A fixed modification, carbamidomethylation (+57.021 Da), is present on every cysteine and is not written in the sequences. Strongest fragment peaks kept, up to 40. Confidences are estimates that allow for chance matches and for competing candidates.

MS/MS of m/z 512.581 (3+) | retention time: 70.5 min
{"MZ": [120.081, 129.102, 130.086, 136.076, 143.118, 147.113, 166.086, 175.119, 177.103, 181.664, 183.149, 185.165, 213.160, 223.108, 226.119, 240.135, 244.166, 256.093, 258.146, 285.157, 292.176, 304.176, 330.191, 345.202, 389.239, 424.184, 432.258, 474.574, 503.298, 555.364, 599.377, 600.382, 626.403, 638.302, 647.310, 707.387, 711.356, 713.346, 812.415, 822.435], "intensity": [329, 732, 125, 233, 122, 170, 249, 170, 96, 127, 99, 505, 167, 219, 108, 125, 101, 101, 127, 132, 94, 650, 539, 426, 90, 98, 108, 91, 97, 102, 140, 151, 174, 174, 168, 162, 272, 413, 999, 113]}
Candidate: ASDCGAGPIGFAGTVR
Probability: 0.90
Modified residues: only the fixed ones
Elemental formula: C64H102N20O22S
Calculated mass: 1534.7198 Da
Share of listed intensity explained: 11%
Bonds covered: 4 of 15
Species: Mycobacterium tuberculosis
Peak assignments:
ion	m/z
y1	175.119
y4	432.258
y5	503.298
y7	707.387
b3-H2O	256.093
imm. F	120.081

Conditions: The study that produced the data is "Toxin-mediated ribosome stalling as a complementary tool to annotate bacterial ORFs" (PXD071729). The sample was taken from Mycobacterium tuberculosis H37Rv. The proteins underwent trypsin digestion. For these measurements the instrument was Orbitrap Eclipse.